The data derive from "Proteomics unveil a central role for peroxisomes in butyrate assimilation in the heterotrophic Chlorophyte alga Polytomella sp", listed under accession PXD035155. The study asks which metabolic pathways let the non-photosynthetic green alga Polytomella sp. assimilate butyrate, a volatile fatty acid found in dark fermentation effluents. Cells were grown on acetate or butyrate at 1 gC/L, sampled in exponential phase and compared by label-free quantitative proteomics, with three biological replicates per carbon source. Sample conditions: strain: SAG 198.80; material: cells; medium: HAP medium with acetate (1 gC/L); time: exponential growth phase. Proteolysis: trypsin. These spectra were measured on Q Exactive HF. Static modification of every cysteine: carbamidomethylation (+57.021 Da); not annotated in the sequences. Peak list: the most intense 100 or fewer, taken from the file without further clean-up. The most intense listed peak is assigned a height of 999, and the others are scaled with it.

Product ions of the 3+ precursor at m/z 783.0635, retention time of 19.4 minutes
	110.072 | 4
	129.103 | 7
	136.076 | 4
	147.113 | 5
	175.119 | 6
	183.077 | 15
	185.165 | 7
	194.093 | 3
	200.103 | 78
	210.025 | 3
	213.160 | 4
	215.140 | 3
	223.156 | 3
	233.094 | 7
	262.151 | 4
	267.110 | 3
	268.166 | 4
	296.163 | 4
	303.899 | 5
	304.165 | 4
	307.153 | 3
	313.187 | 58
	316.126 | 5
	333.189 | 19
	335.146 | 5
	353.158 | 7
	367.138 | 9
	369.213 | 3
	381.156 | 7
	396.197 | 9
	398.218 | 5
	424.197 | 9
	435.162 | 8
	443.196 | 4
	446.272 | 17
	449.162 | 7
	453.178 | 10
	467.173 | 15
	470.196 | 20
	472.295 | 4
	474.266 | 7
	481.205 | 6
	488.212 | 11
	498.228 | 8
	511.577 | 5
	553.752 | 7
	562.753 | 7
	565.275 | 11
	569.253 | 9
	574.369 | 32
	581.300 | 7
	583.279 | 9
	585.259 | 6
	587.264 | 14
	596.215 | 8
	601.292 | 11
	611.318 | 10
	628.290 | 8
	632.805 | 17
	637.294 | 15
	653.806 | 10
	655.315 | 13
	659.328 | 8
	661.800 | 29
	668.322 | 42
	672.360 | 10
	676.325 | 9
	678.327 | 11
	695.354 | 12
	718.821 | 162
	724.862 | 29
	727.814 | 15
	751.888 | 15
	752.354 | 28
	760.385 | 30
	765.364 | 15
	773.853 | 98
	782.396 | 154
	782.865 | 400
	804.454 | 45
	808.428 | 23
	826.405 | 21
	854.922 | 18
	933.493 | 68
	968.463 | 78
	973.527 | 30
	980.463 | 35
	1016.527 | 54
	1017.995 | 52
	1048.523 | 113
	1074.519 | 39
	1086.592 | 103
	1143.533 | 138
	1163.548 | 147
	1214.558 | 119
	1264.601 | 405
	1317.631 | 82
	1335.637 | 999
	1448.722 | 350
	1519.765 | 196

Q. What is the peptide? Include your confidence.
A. AQLVGGNSTAIATDDETEKIASR
Confidence: almost certain

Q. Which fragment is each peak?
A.
m/z 175.119: y1+
m/z 183.077: b2-NH3+
m/z 185.165: int(LV-CO)
m/z 200.103: b2+
m/z 213.160: int(LV)
m/z 262.151: y2+
m/z 296.163: b3-NH3+
m/z 313.187: b3+
m/z 316.126: int(GGNS)
m/z 333.189: y3+
m/z 446.272: y4+
m/z 574.369: y5+
m/z 632.805: y11++
m/z 659.328: y12-H2O++
m/z 668.322: y12++
m/z 724.862: y13++
m/z 760.385: y14++
m/z 804.454: y7+
m/z 933.493: y8+
m/z 968.463: y19++
m/z 1017.995: y20++
m/z 1048.523: y9+
m/z 1163.548: y10+
m/z 1264.601: y11+
m/z 1317.631: y12-H2O+
m/z 1335.637: y12+
m/z 1448.722: y13+
m/z 1519.765: y14+

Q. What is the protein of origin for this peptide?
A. DnaJ homolog subfamily C member 2 (PPAR00522_LOCUS4686, A0A7S0USX6, Polytomella parva), residues 384 to 406.

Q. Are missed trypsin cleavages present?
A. Number missed: 1, directly after K19.

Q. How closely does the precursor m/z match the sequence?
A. The m/z calculates to 783.0627, so the error is +1.0 ppm.

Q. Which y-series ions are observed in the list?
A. y1, y2, y3, y4, y5, y7, y8, y9, y10, y11, y12, y13, y14, y19 and y20.